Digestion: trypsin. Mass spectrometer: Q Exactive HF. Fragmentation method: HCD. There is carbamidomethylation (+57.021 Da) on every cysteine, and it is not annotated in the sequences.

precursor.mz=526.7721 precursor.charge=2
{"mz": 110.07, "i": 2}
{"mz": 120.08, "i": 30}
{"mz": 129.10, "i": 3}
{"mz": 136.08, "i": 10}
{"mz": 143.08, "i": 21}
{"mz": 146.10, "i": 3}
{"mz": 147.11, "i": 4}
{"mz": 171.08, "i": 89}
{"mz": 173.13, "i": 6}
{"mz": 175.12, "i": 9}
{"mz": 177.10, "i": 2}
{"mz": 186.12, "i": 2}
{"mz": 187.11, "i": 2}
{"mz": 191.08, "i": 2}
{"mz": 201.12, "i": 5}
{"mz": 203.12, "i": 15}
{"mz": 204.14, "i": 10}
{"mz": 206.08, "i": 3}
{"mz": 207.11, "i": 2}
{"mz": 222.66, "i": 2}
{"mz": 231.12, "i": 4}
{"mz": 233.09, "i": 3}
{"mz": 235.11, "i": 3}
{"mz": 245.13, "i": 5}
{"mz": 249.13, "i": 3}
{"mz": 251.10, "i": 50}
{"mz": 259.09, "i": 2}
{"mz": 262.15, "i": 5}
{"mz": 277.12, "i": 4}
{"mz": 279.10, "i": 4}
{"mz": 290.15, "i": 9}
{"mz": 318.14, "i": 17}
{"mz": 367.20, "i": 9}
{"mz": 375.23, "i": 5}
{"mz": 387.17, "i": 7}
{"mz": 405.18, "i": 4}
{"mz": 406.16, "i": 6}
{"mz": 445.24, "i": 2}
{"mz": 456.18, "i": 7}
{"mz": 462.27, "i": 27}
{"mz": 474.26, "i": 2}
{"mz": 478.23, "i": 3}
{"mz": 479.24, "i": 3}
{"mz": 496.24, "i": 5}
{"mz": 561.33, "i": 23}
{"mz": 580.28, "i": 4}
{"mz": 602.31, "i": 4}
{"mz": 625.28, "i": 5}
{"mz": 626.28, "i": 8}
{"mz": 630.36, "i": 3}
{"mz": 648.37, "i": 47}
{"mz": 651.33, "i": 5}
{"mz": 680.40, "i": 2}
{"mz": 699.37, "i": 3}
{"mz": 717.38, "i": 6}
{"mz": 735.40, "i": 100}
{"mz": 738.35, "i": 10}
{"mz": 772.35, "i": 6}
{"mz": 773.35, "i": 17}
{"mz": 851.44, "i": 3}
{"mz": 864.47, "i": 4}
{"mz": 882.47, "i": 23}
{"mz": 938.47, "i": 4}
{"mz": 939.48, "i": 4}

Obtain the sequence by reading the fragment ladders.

The precursor m/z of 526.7721 at charge 2+ translates to a neutral mass of 1051.530 Da.

Here is the y series, read from the C-terminus and starting from water plus a proton (19.018):
y1 175.12: +156.10 = R
y2 262.15: +87.03 = S
y3 375.23: +113.08 = L/I
y4 462.27: +87.04 = S
y5 561.33: +99.06 = V
y6 648.37: +87.04 = S
y7 735.40: +87.03 = S
y8 882.47: +147.07 = F
y9 939.48: +57.01 = G
MH+ - last y ion: 113.06 = S with the terminal +26.02

From a start of one proton (1.007), the b ions read from the N-terminal end:
b? 171.08: +170.07 = a stretch of undetermined residues
b? 318.14: +147.06 = F
b? 405.18: +87.04 = S

The matching peptide is [+26.0157]-SGFSSVSLSR; 1051.530 Da is its calculated mass. These steps cannot tell L from I.

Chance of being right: 85%
Peak identities: 120.08 [immonium F] | 143.08 [a2+] | 171.08 [b2+] | 173.13 [int. SL-CO] | 175.12 [y1+] | 187.11 [int. SV] | 201.12 [int. SL] | 245.13 [y2-NH3+] | 262.15 [y2+] | 290.15 [a3+] | 318.14 [b3+] | 375.23 [y3+] | 387.17 [b4-H2O+] | 405.18 [b4+] | 445.24 [y4-NH3+] | 462.27 [y4+] | 561.33 [y5+] | 630.36 [y6-H2O+] | 648.37 [y6+] | 717.38 [y7-H2O+] | 735.40 [y7+] | 882.47 [y8+] | 939.48 [y9+]